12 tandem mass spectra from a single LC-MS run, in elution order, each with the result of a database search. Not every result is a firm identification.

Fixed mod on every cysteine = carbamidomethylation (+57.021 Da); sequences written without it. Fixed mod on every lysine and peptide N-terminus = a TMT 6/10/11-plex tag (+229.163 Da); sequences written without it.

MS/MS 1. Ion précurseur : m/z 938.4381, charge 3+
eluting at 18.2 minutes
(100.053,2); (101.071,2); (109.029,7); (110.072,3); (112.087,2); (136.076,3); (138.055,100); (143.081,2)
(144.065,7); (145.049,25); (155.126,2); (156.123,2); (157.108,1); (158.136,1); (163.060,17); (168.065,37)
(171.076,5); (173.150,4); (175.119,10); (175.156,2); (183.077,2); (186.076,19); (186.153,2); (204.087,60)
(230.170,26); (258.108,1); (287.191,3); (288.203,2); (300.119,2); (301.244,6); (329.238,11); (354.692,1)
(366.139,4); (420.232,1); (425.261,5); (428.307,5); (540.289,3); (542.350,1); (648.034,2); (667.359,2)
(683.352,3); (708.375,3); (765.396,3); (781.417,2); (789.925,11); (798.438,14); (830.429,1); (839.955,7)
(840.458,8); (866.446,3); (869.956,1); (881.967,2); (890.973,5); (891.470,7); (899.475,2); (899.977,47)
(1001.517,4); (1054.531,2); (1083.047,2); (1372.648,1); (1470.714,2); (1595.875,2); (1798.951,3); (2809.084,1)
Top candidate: VVN(+1216.42)STTGPGEHLR picked at isotope +1
Match confidence: 0.90
Monoisotopic mass: 2811.2859 Da; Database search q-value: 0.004; From protein: Thrombospondin-1 (THBS1, P07996)
Assigned peaks:
138.055  HexNAc fragment oxonium
204.087  HexNAc oxonium
899.977  Y1^2+
168.065  HexNAc-2H2O oxonium
230.170  whole tag
186.076  HexNAc-H2O oxonium
798.438  Y0^2+
329.238  b1
175.119  y1
144.065  HexNAc fragment oxonium
301.244  a1
425.261  y3
428.307  b2
366.139  HexHexNAc oxonium
1001.517  Y2^2+
708.375  y6
1798.951  Y1
765.396  y7
110.072  Imm-H
866.446  y8
1595.875  Y0
112.087  Imm-R-17
1054.531  y10
288.203  y2
542.350  b3
354.692  y6^2+
157.108  y1-18

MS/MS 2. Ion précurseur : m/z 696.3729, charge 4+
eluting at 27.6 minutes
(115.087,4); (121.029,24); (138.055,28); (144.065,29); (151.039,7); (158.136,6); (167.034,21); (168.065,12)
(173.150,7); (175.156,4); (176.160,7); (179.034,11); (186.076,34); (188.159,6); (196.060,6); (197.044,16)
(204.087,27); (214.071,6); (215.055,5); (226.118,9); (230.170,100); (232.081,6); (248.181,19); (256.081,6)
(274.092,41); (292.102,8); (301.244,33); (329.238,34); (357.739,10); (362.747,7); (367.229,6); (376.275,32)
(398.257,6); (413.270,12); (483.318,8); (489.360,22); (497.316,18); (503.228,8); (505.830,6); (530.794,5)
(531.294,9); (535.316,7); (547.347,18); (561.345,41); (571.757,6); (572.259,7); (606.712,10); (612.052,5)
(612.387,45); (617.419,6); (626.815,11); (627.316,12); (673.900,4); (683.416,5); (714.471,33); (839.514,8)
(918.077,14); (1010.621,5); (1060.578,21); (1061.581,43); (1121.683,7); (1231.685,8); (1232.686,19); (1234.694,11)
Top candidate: HKT(+947.32)PAQPQLK
Match confidence: 0.90
Monoisotopic mass: 2781.4628 Da; From protein: Angiopoietin-related protein 7 (ANGPTL7, O43827)
Assigned peaks:
230.170  whole tag
612.387  Y0^3+
274.092  NeuAc-H2O oxonium
561.345  b6^2+
186.076  HexNAc-H2O oxonium
714.471  y4
376.275  y1
144.065  HexNAc fragment oxonium
138.055  HexNAc fragment oxonium
204.087  HexNAc oxonium
489.360  y2
497.316  b5^2+
918.077  Y0^2+
168.065  HexNAc-2H2O oxonium
413.270  b3^2+
357.739  y4^2+
226.118  internal QP
292.102  NeuAc oxonium
1121.683  b6
362.747  b2^2+
367.229  b1
617.419  y3
1010.621  y7
673.900  b8^2+

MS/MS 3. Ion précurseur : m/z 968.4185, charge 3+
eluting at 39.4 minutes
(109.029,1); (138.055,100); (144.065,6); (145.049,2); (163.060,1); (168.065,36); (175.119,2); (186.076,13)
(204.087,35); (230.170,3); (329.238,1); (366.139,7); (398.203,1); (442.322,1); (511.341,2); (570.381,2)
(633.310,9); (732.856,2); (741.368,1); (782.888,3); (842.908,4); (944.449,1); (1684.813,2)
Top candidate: N(+1419.50)FTAADWGQSR picked at isotope +2
Match confidence: 0.90
Monoisotopic mass: 2900.2284 Da; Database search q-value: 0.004; From protein: Collagen alpha-1(VI) chain (COL6A1, P12109)
Assigned peaks:
138.055  HexNAc fragment oxonium
168.065  HexNAc-2H2O oxonium
204.087  HexNAc oxonium
186.076  HexNAc-H2O oxonium
633.310  y5
366.139  HexHexNAc oxonium
144.065  HexNAc fragment oxonium
842.908  Y1^2+
230.170  whole tag
1684.813  Y1
175.119  y1
944.449  Y2^2+
741.368  Y0^2+

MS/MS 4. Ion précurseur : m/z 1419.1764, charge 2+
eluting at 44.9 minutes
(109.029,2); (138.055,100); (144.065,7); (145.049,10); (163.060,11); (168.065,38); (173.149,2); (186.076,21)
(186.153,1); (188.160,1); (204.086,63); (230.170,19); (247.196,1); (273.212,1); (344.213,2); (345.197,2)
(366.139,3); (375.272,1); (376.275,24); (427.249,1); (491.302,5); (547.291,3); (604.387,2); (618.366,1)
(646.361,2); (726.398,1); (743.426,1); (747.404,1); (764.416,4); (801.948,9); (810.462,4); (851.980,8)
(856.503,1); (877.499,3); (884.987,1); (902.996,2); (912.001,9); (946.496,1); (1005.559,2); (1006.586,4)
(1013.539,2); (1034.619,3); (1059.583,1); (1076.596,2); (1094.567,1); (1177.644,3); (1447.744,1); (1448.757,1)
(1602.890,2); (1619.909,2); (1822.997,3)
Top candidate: N(+1216.42)VTAQICIDK picked at isotope +1
Match confidence: 0.90
Monoisotopic mass: 2835.3347 Da; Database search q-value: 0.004; From protein: Collagen alpha-1(VI) chain (COL6A1, P12109)
Assigned peaks:
138.055  HexNAc fragment oxonium
204.086  HexNAc oxonium
168.065  HexNAc-2H2O oxonium
376.275  y1
186.076  HexNAc-H2O oxonium
230.170  whole tag
912.001  Y1^2+
144.065  HexNAc fragment oxonium
491.302  y2
810.462  Y0^2+
764.416  y4
1822.997  Y1
877.499  y5
1177.644  y8
366.139  HexHexNAc oxonium
604.387  y3
344.213  b1
1619.909  Y0
1013.539  Y2^2+
1005.559  y6
1076.596  y7
743.426  b5
726.398  b5-17
856.503  b6
1094.567  Y3^2+

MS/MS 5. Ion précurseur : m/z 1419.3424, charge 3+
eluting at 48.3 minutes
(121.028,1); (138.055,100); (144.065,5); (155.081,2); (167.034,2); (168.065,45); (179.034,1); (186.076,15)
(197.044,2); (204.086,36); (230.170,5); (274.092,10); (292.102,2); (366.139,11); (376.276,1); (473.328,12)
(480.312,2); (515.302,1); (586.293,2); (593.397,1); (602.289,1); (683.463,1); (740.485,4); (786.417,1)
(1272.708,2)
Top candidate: no confident match

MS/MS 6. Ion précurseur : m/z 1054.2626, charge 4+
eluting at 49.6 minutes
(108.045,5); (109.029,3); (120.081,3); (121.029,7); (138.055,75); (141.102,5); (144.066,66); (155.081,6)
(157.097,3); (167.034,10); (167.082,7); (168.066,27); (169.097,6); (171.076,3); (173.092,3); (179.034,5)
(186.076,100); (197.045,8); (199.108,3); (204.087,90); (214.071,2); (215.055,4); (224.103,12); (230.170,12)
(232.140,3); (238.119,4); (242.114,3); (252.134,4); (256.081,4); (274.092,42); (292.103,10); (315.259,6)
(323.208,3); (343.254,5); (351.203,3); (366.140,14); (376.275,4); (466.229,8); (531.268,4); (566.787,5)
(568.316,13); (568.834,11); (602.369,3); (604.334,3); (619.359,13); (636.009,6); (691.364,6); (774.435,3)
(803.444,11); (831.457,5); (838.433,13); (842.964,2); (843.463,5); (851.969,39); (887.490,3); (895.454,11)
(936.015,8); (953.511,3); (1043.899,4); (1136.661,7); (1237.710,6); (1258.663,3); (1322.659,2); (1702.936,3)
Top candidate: none found

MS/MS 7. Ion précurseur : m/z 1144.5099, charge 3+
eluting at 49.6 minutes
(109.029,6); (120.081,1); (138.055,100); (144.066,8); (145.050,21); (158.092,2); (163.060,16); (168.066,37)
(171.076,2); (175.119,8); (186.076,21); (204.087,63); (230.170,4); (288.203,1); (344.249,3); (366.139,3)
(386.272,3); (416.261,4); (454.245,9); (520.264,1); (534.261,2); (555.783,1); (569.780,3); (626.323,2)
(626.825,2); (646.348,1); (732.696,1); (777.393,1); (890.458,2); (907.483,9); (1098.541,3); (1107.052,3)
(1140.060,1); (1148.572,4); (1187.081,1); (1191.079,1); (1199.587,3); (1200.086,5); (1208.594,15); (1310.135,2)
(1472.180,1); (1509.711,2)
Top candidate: RGTFTDCALAN(+1216.42)MTEQIR picked at isotope +2
Match confidence: 0.90
Monoisotopic mass: 3428.5160 Da; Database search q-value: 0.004; From protein: Collagen alpha-2(VI) chain (COL6A2, P12110)
Assigned peaks:
138.055  HexNAc fragment oxonium
204.087  HexNAc oxonium
168.066  HexNAc-2H2O oxonium
186.076  HexNAc-H2O oxonium
1208.594  Y1^2+
907.483  b6
454.245  b6^2+
175.119  y1
144.066  HexNAc fragment oxonium
230.170  whole tag
416.261  y3
366.139  HexHexNAc oxonium
1107.052  Y0^2+
569.780  b8^2+
386.272  b1
534.261  b7^2+
1310.135  Y2^2+
626.825  b9^2+ iso1
626.323  b9^2+
890.458  b6-17
158.092  y1-17
120.081  Imm-F
777.393  y6
646.348  y5
288.203  y2
1472.180  Y4^2+

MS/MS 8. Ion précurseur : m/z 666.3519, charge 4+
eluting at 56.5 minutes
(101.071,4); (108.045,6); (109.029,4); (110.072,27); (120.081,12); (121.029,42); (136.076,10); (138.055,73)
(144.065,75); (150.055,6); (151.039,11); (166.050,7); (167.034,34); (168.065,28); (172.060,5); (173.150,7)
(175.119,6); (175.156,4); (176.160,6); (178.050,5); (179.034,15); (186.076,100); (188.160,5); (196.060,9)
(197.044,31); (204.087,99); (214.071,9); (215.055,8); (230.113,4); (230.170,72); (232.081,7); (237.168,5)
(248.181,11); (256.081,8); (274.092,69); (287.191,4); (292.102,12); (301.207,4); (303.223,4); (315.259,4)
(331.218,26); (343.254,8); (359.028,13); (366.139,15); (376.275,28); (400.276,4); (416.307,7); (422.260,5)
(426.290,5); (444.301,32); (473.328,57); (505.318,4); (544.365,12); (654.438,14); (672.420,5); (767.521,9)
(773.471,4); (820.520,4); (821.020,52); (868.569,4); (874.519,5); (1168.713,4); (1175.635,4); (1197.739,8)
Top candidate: TLPILTTQAPK with O-linked sugar of composition HexNAc2Hex2NeuAc1 (+1021.360 Da); the site is not settled
Match confidence: 0.90
Assigned peaks:
186.076  HexNAc-H2O oxonium
204.087  HexNAc oxonium
144.065  HexNAc fragment oxonium
138.055  HexNAc fragment oxonium
230.170  whole tag
274.092  NeuAc-H2O oxonium
473.328  y2
821.020  Y0^2+
444.301  b2
376.275  y1
168.065  HexNAc-2H2O oxonium
331.218  b1
366.139  HexHexNAc oxonium
654.438  b4
292.102  NeuAc oxonium
544.365  y3
767.521  b5
1197.739  y9
416.307  a2
874.519  y6
237.168  y2^2+
672.420  y4
426.290  b2-18
1168.713  b9
303.223  a1
101.071  Imm-Q
773.471  y5
230.113  internal TQ
868.569  b6

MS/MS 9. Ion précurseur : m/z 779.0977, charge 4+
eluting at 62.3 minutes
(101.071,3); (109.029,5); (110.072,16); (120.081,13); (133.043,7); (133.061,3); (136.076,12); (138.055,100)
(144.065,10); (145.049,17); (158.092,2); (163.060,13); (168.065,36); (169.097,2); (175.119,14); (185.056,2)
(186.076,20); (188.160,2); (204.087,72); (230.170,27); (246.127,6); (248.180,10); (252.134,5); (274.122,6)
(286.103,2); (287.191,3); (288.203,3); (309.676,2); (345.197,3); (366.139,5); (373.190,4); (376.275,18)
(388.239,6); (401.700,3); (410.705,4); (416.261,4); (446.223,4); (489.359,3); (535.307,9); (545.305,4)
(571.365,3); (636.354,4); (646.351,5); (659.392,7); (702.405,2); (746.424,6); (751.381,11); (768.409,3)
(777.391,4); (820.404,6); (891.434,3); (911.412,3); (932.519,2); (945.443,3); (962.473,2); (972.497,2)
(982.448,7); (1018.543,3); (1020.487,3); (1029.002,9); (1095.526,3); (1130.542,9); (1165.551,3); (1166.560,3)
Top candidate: GTFTDCALAN(+1054.37)MTEQIR picked at isotope +2
Match confidence: 0.90
Monoisotopic mass: 3110.3621 Da; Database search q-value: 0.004; From protein: Collagen alpha-2(VI) chain (COL6A2, P12110)
Assigned peaks:
138.055  HexNAc fragment oxonium
204.087  HexNAc oxonium
168.065  HexNAc-2H2O oxonium
230.170  whole tag
186.076  HexNAc-H2O oxonium
175.119  y1
120.081  Imm-F
751.381  b5
144.065  HexNAc fragment oxonium
1130.542  Y1^2+
1029.002  Y0^2+
535.307  b3
982.448  b7
133.043  Imm-C(cam)
388.239  b2
646.351  y5
366.139  HexHexNAc oxonium
416.261  y3
446.223  y7^2+
636.354  b4
777.391  y6
545.305  y4
288.203  y2
891.434  y7
911.412  b6
1166.560  b9
101.071  Imm-Q
1095.526  b8
287.191  b1
945.443  y8-17
158.092  y1-17
962.473  y8

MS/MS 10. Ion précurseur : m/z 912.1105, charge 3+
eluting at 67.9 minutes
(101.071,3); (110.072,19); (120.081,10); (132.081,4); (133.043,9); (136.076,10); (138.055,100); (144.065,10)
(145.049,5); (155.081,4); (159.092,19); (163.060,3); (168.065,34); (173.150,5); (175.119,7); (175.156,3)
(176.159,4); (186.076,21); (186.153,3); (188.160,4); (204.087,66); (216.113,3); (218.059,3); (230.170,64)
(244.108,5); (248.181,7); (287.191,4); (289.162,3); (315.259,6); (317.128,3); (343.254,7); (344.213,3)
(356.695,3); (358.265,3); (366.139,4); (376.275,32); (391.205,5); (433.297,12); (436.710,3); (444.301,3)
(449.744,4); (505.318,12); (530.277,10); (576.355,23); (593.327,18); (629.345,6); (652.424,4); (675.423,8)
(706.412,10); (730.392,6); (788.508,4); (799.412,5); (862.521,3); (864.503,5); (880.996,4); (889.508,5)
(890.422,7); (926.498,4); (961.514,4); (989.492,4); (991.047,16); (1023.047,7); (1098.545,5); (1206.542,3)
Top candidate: no peptide assigned

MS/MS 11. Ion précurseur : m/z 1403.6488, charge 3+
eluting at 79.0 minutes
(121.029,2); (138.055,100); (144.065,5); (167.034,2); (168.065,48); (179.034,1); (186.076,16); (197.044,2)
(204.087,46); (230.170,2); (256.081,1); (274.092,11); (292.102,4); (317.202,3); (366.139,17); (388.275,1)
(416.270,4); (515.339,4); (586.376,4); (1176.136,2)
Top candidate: no confident match

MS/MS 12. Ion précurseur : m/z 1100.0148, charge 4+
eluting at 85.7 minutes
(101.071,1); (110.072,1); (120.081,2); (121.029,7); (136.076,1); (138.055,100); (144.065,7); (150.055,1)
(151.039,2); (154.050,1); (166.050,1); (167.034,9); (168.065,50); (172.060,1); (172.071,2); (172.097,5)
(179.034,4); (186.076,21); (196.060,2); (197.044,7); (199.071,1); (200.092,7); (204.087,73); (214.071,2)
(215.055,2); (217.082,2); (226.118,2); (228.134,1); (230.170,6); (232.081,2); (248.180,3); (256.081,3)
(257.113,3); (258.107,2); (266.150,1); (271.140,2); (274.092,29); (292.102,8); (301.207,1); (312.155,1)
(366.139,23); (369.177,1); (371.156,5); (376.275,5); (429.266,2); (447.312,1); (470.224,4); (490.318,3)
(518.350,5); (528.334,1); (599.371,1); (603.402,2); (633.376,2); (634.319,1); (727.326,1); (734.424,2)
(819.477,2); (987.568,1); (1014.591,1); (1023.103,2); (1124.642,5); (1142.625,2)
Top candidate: AQVANLSSLLSELNK with an N-glycan of about 2352 Da, composition not settled
Match confidence: 0.90
Assigned peaks:
138.055  HexNAc fragment oxonium
204.087  HexNAc oxonium
168.065  HexNAc-2H2O oxonium
274.092  NeuAc-H2O oxonium
366.139  HexHexNAc oxonium
186.076  HexNAc-H2O oxonium
292.102  NeuAc oxonium
144.065  HexNAc fragment oxonium
230.170  whole tag
1124.642  Y1^2+
376.275  y1
490.318  y2
217.082  internal SE
603.402  y3
1023.103  Y0^2+
819.477  y5
429.266  b2
228.134  internal QV
599.371  b4
528.334  b3
301.207  b1
101.071  Imm-Q
199.071  internal SE-18

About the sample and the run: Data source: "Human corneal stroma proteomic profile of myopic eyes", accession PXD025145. The sample under study is from Homo sapiens. The sample: run type: fraction series; material: corneal stroma tissue (surgical lenticule); clinical group: myopia; tmt channels: low myopia (3 pools) and high myopia (3 pools); fraction: fraction 8. The proteins had been digested by trypsin. Note that the data were acquired on Q Exactive with HCD fragmentation.